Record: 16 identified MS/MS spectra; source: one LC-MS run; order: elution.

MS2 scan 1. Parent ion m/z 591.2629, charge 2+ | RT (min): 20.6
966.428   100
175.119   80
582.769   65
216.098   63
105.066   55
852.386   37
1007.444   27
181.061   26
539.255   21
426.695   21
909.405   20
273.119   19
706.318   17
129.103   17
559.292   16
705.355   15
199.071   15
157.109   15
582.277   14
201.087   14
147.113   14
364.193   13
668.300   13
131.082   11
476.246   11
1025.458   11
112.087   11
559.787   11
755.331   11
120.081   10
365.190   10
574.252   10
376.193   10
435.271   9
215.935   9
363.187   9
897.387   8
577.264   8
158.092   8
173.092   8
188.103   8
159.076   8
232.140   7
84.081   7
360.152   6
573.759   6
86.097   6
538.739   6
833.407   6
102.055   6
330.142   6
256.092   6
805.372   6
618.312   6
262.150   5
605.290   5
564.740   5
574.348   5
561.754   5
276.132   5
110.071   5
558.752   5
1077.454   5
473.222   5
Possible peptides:
#1 SQGGPSEYNSR - high
Peak assignments:
* 175.119 = y1 +R
* 262.150 = y2 +S
* 376.193 = y3 +N
* 539.255 = y4 +Y
* 668.300 = y5 +E
* 755.331 = y6 +S
* 852.386 = y7 +P
* 426.695 = y7^2+
* 909.405 = y8 +G
* 966.428 = y9 +G
* 216.098 = b2 +SQ
* 273.119 = b3 +G
* 330.142 = b4 +G
* 157.109 = y1-H2O
* 158.092 = y1-NH3
* 1077.454 = y10-NH3
* 538.739 = y10-H2O^2+
* 199.071 = b2-NH3
* 256.092 = b3-NH3
* 188.103 = a2
* 102.055 = imm(E)
* 112.087 = imm(R-NH3)
Looks chimeric with: RQYEEVSDR (2+), giving y4 476.246, y5 605.290, b5 706.318, b8 1007.444, y8 1025.458

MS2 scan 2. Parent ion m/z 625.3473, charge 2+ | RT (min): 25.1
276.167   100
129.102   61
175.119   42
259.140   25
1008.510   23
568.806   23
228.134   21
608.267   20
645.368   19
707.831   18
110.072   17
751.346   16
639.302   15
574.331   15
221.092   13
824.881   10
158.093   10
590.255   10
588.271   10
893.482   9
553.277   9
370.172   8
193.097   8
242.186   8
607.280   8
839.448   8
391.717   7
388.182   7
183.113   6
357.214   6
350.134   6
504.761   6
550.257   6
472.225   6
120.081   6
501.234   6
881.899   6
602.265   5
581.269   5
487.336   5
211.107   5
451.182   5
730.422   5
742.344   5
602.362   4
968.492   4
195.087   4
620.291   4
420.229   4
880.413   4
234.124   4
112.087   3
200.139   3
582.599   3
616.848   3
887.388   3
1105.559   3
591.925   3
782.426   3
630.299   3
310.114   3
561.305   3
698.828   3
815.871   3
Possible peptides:
#1 IKDYQDAIRK - fairly high
Peak assignments:
* 487.336 = y4
* 602.362 = y5 +D
* 730.422 = y6 +Q
* 893.482 = y7 +Y
* 1008.510 = y8 +D
* 504.761 = y8^2+
* 568.806 = y9^2+ +K
* 242.186 = b2 +IK
* 357.214 = b3 +D
* 129.102 = y1-H2O
* 112.087 = imm(R-NH3)
Looks chimeric with: LNFSHGDHEGHAGTLQR (3+), giving y1 175.119, b2 228.134, y5 574.331, y6 645.368, y7 782.426, y8 839.448, y9 968.492

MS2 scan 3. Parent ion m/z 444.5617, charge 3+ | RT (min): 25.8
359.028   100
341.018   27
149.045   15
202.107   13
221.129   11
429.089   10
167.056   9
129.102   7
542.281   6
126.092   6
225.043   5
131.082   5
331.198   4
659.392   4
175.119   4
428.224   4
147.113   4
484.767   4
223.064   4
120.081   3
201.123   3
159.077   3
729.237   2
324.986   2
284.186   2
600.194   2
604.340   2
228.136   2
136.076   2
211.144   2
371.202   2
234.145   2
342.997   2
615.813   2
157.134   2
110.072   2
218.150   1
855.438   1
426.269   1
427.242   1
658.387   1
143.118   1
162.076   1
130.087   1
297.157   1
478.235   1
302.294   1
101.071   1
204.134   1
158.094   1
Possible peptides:
#1 TFDLGGHETARK - fairly high
Peak assignments:
* 147.113 = y1 +K
* 604.340 = y5
* 371.202 = y6^2+ +H
* 855.438 = y8 +GG
* 428.224 = y8^2+
* 484.767 = y9^2+ +L
* 542.281 = y10^2+ +D
* 615.813 = y11^2+ +F
* 129.102 = y1-H2O
* 130.087 = y1-NH3
* 221.129 = a2
* 110.072 = imm(H)
* 120.081 = imm(F)

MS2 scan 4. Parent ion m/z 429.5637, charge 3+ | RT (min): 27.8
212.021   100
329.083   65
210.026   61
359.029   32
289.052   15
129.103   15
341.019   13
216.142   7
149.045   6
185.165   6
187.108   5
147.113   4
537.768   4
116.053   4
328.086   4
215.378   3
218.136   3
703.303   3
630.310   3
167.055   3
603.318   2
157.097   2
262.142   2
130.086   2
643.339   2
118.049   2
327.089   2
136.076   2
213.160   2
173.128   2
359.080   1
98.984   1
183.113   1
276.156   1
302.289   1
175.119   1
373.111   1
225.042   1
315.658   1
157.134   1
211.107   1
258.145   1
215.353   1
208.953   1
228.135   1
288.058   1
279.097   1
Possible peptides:
#1 VLGGNDKPMVEK - fairly high
Peak assignments:
* 147.113 = y1 +K
* 276.156 = y2 +E
* 603.318 = y5 +PMV
* 537.768 = y10^2+
* 213.160 = b2 +VL
* 129.103 = y1-H2O
* 130.086 = y1-NH3
* 258.145 = y2-H2O
* 185.165 = a2

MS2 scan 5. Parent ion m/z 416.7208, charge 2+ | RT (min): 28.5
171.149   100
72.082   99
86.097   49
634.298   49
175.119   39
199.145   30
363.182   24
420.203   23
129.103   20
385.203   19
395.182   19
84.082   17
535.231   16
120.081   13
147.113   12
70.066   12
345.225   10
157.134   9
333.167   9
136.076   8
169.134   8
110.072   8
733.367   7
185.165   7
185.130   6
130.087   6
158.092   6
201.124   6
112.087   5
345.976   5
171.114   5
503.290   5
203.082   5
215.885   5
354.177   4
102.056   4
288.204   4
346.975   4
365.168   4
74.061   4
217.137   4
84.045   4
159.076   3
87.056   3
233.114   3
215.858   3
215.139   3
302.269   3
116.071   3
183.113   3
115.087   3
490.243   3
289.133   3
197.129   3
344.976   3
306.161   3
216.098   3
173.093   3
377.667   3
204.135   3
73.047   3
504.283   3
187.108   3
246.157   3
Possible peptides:
#1 VVVDNMR - high
Peak assignments:
* 175.119 = y1 +R
* 306.161 = y2 +M
* 420.203 = y3 +N
* 535.231 = y4 +D
* 634.298 = y5 +V
* 733.367 = y6 +V
* 199.145 = b2 +VV
* 158.092 = y1-NH3
* 289.133 = y2-NH3
* 171.149 = a2
* 72.082 = imm(V)
* 87.056 = imm(N)
* 112.087 = imm(R-NH3)

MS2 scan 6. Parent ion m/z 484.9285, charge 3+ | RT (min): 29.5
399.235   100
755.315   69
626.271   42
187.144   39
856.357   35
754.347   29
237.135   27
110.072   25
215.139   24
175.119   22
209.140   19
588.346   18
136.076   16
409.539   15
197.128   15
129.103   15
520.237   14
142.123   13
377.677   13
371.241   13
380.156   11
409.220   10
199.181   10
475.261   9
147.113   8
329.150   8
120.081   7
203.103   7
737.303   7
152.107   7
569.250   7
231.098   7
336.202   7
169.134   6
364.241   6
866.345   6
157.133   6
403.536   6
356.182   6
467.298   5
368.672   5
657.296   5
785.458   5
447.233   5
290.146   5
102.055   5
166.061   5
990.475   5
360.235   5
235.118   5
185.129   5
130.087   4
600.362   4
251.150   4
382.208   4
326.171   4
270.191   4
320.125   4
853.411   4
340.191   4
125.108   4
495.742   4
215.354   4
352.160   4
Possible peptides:
#1 LLHVHVPHTEDR - high
Peak assignments:
* 175.119 = y1 +R
* 290.146 = y2 +D
* 520.237 = y4 +TE
* 657.296 = y5 +H
* 329.150 = y5^2+
* 754.347 = y6 +P
* 377.677 = y6^2+
* 853.411 = y7 +V
* 990.475 = y8 +H
* 495.742 = y8^2+
* 409.539 = y10^3+ +HV
* 447.233 = y11^3+ +L
* 600.362 = b5
* 368.672 = y6-H2O^2+
* 199.181 = a2
* 102.055 = imm(E)
* 110.072 = imm(H)
Looks chimeric with: LTEGC[+57.0215]SFR (2+), giving b2 215.139, y3 409.220, y4 569.250, y5 626.271, y6 755.315, y7 856.357

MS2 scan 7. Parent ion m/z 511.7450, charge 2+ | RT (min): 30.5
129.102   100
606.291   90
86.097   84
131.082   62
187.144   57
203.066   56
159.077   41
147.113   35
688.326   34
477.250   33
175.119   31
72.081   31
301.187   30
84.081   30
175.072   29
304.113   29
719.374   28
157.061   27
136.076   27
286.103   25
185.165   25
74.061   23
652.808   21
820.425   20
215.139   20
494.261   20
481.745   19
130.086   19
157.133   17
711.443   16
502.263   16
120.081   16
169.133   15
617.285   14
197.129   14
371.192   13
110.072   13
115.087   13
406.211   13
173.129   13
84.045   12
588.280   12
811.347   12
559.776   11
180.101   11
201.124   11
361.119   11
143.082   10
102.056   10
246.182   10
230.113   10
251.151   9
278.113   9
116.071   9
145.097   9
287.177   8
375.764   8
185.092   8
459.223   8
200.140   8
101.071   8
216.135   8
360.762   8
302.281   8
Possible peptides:
#1 SDTIEAC[+57.0215]VK - high
Peak assignments:
* 147.113 = y1 +K
* 246.182 = y2 +V
* 406.211 = y3 +C[+57.0215]
* 477.250 = y4 +A
* 606.291 = y5 +E
* 719.374 = y6 +I
* 820.425 = y7 +T
* 203.066 = b2 +SD
* 304.113 = b3 +T
* 129.102 = y1-H2O
* 130.086 = y1-NH3
* 588.280 = y5-H2O
* 459.223 = y8-H2O^2+
* 286.103 = b3-H2O
* 175.072 = a2
* 361.119 = int(EAC[+57.0215])
* 72.081 = imm(V)
* 74.061 = imm(T)
* 84.045 = imm(E-H2O)
* 84.081 = imm(K-NH3)
* 86.097 = imm(L/I)
* 102.056 = imm(E)

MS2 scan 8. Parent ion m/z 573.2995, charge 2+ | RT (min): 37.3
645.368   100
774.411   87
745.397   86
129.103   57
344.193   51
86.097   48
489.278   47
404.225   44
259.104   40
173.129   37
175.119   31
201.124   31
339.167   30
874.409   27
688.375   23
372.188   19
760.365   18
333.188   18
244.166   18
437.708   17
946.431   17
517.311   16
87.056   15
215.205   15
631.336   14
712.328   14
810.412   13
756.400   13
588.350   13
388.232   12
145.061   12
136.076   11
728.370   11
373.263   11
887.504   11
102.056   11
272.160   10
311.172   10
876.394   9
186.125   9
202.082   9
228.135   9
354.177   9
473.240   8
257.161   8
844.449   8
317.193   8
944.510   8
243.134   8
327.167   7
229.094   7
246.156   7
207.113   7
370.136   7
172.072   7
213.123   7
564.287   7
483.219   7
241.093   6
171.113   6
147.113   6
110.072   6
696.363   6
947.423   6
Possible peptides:
#1 SGGGLEGVTAAAR - high
Peak assignments:
* 175.119 = y1 +R
* 246.156 = y2 +A
* 317.193 = y3 +A
* 388.232 = y4 +A
* 489.278 = y5 +T
* 588.350 = y6 +V
* 645.368 = y7 +G
* 774.411 = y8 +E
* 944.510 = y10 +GL
* 145.061 = b2 +SG
* 202.082 = b3 +G
* 259.104 = b4 +G
* 372.188 = b5 +L
* 756.400 = y8-H2O
* 241.093 = b4-H2O
* 354.177 = b5-H2O
* 483.219 = b6-H2O
* 344.193 = a5
* 172.072 = int(GGG)
* 228.135 = int(GGL)
* 272.160 = int(VTA)
* 86.097 = imm(L/I)
* 102.056 = imm(E)

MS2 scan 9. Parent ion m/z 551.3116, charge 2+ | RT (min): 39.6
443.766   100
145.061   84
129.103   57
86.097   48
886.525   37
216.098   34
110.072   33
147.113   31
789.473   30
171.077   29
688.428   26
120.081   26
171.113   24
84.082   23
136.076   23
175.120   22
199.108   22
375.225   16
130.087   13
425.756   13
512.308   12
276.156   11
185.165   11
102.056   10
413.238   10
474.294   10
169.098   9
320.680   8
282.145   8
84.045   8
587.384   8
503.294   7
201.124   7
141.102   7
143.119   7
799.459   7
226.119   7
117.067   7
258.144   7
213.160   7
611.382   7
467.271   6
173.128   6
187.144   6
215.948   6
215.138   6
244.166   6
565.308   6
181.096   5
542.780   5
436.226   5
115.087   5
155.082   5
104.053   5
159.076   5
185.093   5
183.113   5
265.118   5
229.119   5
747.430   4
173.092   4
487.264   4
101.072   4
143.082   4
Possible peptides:
#1 SGAPTTLVVEK - high
Peak assignments:
* 147.113 = y1 +K
* 276.156 = y2 +E
* 375.225 = y3 +V
* 474.294 = y4 +V
* 587.384 = y5 +L
* 688.428 = y6 +T
* 789.473 = y7 +T
* 886.525 = y8 +P
* 443.766 = y8^2+
* 145.061 = b2 +SG
* 216.098 = b3 +A
* 129.103 = y1-H2O
* 130.087 = y1-NH3
* 258.144 = y2-H2O
* 117.067 = a2
* 141.102 = int(AP-CO)
* 169.098 = int(AP)
* 171.113 = int(PT-CO)
* 181.096 = int(PT-H2O)
* 185.165 = int(LV-CO)
* 187.144 = int(TL-CO)
* 199.108 = int(PT)
* 201.124 = int(VE-CO)
* 213.160 = int(LV)
* 215.138 = int(TL)
* 226.119 = int(GAP)
* 229.119 = int(VE)
* 413.238 = int(PTTL)
* 512.308 = int(PTTLV)
* 611.382 = int(PTTLVV)
* 84.045 = imm(E-H2O)
* 84.082 = imm(K-NH3)
* 86.097 = imm(L/I)
* 102.056 = imm(E)

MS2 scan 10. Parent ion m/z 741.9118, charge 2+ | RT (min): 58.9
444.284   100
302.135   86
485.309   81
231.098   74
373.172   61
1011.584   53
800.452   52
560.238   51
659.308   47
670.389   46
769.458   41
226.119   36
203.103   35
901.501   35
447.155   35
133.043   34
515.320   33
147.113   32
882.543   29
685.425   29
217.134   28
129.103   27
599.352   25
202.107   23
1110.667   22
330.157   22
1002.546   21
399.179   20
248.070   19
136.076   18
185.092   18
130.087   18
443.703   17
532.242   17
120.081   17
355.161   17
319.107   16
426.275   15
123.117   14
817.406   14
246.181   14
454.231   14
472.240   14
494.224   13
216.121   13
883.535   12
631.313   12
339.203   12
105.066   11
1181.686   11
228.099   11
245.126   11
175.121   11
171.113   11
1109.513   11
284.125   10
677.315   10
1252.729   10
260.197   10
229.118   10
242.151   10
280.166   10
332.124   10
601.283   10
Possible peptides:
#1 TEAAVELVANPQLK - high
Peak assignments:
* 147.113 = y1 +K
* 260.197 = y2 +L
* 485.309 = y4 +PQ
* 599.352 = y5 +N
* 670.389 = y6 +A
* 769.458 = y7 +V
* 882.543 = y8 +L
* 1011.584 = y9 +E
* 1181.686 = y11 +AV
* 1252.729 = y12 +A
* 231.098 = b2 +TE
* 302.135 = b3 +A
* 373.172 = b4 +A
* 472.240 = b5 +V
* 601.283 = b6 +E
* 129.103 = y1-H2O
* 130.087 = y1-NH3
* 284.125 = b3-H2O
* 355.161 = b4-H2O
* 454.231 = b5-H2O
* 203.103 = a2
* 171.113 = int(AV)
* 226.119 = int(PQ)
* 229.118 = int(VE)
* 242.151 = int(QL)
* 339.203 = int(PQL)

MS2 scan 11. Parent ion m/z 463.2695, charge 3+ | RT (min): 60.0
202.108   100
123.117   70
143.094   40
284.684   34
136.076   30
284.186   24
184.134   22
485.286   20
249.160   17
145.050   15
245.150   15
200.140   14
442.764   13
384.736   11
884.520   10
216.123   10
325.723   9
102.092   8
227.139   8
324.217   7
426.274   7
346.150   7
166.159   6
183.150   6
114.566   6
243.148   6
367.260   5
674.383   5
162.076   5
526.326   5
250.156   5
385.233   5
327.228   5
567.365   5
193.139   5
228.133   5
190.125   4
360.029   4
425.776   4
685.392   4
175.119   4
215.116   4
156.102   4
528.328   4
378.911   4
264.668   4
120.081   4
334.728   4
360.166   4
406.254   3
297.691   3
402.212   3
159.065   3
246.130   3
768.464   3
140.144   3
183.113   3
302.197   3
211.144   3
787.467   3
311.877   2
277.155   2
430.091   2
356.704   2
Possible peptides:
#1 YINLPIEELKR - high
Peak assignments:
* 175.119 = y1 +R
* 674.383 = y5
* 787.467 = y6 +I
* 884.520 = y7 +P
* 442.764 = y7^2+
* 277.155 = b2 +YI
* 200.140 = y3-NH3^2+
* 385.233 = y6-H2O^2+
* 249.160 = a2
* 136.076 = imm(Y)

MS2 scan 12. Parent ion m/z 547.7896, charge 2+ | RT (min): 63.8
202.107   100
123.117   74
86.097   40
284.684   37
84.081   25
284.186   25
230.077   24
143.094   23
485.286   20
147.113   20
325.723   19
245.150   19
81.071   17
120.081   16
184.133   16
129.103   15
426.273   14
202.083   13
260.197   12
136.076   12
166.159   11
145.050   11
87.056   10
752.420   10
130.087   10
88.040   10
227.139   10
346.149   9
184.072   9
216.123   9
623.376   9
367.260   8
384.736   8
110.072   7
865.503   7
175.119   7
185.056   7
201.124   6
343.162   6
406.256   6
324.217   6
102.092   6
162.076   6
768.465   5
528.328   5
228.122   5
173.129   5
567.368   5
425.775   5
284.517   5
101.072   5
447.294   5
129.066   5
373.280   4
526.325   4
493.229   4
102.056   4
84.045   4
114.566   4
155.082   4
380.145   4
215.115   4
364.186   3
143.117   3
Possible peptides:
#1 NDLESYILK - high
Peak assignments:
* 147.113 = y1 +K
* 260.197 = y2 +L
* 373.280 = y3 +I
* 623.376 = y5 +SY
* 752.420 = y6 +E
* 865.503 = y7 +L
* 230.077 = b2 +ND
* 343.162 = b3 +L
* 129.103 = y1-H2O
* 130.087 = y1-NH3
* 87.056 = a1
* 202.083 = a2
* 364.186 = int(SYI)
* 380.145 = int(ESY)
* 493.229 = int(LESY)
* 84.045 = imm(E-H2O)
* 84.081 = imm(K-NH3)
* 86.097 = imm(L/I)
* 88.040 = imm(D)
* 102.056 = imm(E)
* 136.076 = imm(Y)

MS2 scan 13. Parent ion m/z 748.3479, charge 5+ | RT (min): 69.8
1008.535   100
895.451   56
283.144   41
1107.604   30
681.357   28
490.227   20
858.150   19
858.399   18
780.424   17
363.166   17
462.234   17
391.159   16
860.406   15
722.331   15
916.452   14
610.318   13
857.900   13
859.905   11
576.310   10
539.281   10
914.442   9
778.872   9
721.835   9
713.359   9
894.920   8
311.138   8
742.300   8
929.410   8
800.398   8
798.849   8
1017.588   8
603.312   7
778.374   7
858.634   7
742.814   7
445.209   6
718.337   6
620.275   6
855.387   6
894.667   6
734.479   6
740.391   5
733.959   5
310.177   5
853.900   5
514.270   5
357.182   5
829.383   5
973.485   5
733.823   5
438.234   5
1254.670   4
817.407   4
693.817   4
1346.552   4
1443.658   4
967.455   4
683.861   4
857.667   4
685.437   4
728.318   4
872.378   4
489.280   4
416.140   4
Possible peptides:
#1 YFNDADLHETADYTHIIYIGNEDLNSHSAATAR - fairly high
Peak assignments:
* 489.280 = y5
* 576.310 = y6 +S
* 713.359 = y7 +H
* 357.182 = y7^2+
* 800.398 = y8 +S
* 914.442 = y9 +N
* 514.270 = y10^2+ +L
* 721.835 = y14^2+
* 778.374 = y15^2+ +I
* 859.905 = y16^2+ +Y
* 916.452 = y17^2+ +I
* 311.138 = b2 +YF
* 728.318 = b18^3+
* 283.144 = a2
* 722.331 = y14^2+ isotope
* 778.872 = y15^2+ isotope
* 860.406 = y16^2+ isotope

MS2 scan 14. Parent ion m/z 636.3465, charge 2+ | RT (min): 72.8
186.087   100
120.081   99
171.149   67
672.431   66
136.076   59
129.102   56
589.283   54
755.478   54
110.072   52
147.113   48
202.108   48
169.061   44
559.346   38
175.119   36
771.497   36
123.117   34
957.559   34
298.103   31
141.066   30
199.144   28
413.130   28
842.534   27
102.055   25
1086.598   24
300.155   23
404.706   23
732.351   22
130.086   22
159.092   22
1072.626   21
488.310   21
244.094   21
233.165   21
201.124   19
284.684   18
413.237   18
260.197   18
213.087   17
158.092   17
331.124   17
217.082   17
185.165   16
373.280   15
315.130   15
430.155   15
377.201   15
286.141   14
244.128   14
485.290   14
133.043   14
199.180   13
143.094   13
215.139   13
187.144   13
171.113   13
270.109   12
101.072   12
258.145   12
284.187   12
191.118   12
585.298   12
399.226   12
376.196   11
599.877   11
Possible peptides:
#1 ANEDAVIADLIK - high
Peak assignments:
* 147.113 = y1 +K
* 260.197 = y2 +I
* 373.280 = y3 +L
* 488.310 = y4 +D
* 559.346 = y5 +A
* 672.431 = y6 +I
* 771.497 = y7 +V
* 842.534 = y8 +A
* 957.559 = y9 +D
* 1086.598 = y10 +E
* 186.087 = b2 +AN
* 315.130 = b3 +E
* 430.155 = b4 +D
* 129.102 = y1-H2O
* 130.086 = y1-NH3
* 169.061 = b2-NH3
* 298.103 = b3-NH3
* 413.130 = b4-NH3
* 158.092 = a2
* 286.141 = int(DAV)
* 300.155 = int(IAD)
* 399.226 = int(DAVI)
* 413.237 = int(IADL)
* 102.055 = imm(E)

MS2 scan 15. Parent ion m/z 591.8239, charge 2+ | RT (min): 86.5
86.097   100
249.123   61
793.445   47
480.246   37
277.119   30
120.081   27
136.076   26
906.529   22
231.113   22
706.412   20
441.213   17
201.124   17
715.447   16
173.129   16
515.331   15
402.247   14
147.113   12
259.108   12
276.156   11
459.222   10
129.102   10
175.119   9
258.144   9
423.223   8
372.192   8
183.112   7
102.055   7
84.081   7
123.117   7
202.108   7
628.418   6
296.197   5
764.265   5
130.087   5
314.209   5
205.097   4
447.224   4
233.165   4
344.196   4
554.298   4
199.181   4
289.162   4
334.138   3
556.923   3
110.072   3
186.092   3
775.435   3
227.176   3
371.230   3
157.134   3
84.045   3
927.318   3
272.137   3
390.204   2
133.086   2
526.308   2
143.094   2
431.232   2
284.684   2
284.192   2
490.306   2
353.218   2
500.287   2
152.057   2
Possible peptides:
#1 EFLSLLGFEK - high
Peak assignments:
* 147.113 = y1 +K
* 276.156 = y2 +E
* 423.223 = y3 +F
* 480.246 = y4 +G
* 706.412 = y6 +LL
* 793.445 = y7 +S
* 906.529 = y8 +L
* 277.119 = b2 +EF
* 390.204 = b3 +L
* 129.102 = y1-H2O
* 130.087 = y1-NH3
* 258.144 = y2-H2O
* 775.435 = y7-H2O
* 259.108 = b2-H2O
* 372.192 = b3-H2O
* 459.222 = b4-H2O
* 102.055 = a1
* 249.123 = a2
* 173.129 = int(LS-CO)
* 183.112 = int(LS-H2O)
* 199.181 = int(LL-CO)
* 201.124 = int(LS)
* 205.097 = int(GF)
* 227.176 = int(LL)
* 296.197 = int(LSL-H2O)
* 314.209 = int(LSL)
* 334.138 = int(GFE)
* 371.230 = int(SLLG)
* 447.224 = int(LGFE)
* 84.045 = imm(E-H2O)
* 84.081 = imm(K-NH3)
* 86.097 = imm(L/I)
* 120.081 = imm(F)

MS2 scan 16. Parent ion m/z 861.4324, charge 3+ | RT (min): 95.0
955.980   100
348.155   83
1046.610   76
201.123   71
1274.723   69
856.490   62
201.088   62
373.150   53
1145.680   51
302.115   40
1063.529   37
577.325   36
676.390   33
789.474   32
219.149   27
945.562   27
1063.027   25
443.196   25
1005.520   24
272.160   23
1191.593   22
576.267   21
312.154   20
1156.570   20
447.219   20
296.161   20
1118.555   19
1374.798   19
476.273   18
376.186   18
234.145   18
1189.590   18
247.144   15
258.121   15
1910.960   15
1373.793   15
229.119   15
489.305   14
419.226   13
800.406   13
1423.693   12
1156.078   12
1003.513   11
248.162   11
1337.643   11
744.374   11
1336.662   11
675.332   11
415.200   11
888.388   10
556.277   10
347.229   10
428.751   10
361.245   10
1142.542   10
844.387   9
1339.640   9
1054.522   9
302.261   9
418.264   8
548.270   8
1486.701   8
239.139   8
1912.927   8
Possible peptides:
#1 TVAWDVPVDLFFYREPEELEK - fairly high
Peak assignments:
* 744.374 = y6
* 1339.640 = y10
* 1486.701 = y11 +F
* 800.406 = y12^2+ +L
* 1910.960 = y15 +PVD
* 955.980 = y15^2+
* 1005.520 = y16^2+ +V
* 1063.027 = y17^2+ +D
* 1156.078 = y18^2+ +W
* 1191.593 = y19^2+ +A
* 201.123 = b2 +TV
* 272.160 = b3 +A
* 1054.522 = y17-NH3^2+
* 312.154 = int(DVP)
* 373.150 = int(AWD)
* 376.186 = int(DLF)
* 1063.529 = y17^2+ isotope
* 1156.570 = y18^2+ isotope

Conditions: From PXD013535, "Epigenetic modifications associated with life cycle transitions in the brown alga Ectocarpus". The sample was obtained from Ectocarpus siliculosus. Recorded for this sample: strain: Ec32; material: histones from isolated nuclei; extract: acid-extracted histones, SDS-PAGE gel band, protease digest. The digestion used trypsin. Fragmentation by HCD; spectra measured on Q Exactive HF-X.